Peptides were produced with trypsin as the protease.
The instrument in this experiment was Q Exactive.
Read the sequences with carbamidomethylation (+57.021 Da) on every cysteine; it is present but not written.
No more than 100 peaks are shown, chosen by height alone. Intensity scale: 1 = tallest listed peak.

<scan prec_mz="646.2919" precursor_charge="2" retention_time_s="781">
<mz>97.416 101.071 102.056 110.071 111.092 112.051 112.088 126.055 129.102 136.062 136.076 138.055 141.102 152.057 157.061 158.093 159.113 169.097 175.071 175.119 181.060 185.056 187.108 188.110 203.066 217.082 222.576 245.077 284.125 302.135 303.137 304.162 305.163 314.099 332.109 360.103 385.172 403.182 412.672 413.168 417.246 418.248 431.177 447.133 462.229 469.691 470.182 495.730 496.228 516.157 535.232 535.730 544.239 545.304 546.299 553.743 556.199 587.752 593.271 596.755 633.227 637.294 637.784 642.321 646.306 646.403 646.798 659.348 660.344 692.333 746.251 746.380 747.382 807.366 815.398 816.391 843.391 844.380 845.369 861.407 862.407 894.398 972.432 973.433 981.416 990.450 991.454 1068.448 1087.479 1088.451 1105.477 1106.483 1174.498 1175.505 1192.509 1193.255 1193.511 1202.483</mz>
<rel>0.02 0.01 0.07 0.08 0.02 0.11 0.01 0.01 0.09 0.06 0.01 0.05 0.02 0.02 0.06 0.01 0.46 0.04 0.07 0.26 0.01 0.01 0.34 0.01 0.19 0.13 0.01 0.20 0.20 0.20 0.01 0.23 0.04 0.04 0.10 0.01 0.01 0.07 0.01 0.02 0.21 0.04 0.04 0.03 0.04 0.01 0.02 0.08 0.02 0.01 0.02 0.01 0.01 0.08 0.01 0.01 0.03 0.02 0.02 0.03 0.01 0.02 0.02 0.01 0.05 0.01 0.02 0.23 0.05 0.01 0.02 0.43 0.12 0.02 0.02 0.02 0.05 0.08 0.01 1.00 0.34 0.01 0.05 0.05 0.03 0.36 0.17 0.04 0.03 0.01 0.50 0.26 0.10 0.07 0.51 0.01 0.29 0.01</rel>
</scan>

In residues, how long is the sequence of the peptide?
11 residues in total.

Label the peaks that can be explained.
175.119 [y1], 304.162 [y2], 417.246 [y3], 545.304 [y4], 659.348 [y5], 746.380 [y6], 861.407 [y7], 990.450 [y8], 495.730 [y8++], 1105.477 [y9], 1192.509 [y10], 596.755 [y10++], 187.108 [b2], 302.135 [b3], 431.177 [b4], 158.093 [y1-NH3], 642.321 [y5-NH3], 843.391 [y7-H2O], 844.380 [y7-NH3], 972.432 [y8-H2O], 1088.451 [y9-NH3], 544.239 [y9-H2O++], 1174.498 [y10-H2O], 587.752 [y10-H2O++], 169.097 [b2-H2O], 284.125 [b3-H2O], 413.168 [b4-H2O], 159.113 [a2], 403.182 [a4], 637.784 [precursor-NH3++], 175.071 [internal SD-CO], 185.056 [internal SD-H2O], 203.066 [internal SD], 217.082 [internal DE-CO], 245.077 [internal DE], 314.099 [internal SDE-H2O], 332.109 [internal SDE], 360.103 [internal DED], 447.133 [internal SDED], 101.071 [imm(Q)], 102.056 [imm(E)], 112.088 [imm(R-NH3)], 188.110 [b2 iso1], 303.137 [b3 iso1], 305.163 [y2 iso1], 418.248 [y3 iso1], 496.228 [y8++ iso1], 546.299 [y4 iso1], 660.344 [y5 iso1], 747.382 [y6 iso1], 845.369 [y7-NH3 iso1], 862.407 [y7 iso1], 973.433 [y8-H2O iso1], 991.454 [y8 iso1], 1106.483 [y9 iso1], 1175.505 [y10-H2O iso1], 1193.511 [y10 iso1]

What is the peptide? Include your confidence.
VSDEDSNQIER
Estimated confidence: 0.99

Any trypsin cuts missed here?
No.

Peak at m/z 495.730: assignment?
Ion y8++ is the peak at m/z 495.730: the last 8 residues (EDSNQIER), charge 2+.

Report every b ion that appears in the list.
b2, b3 and b4.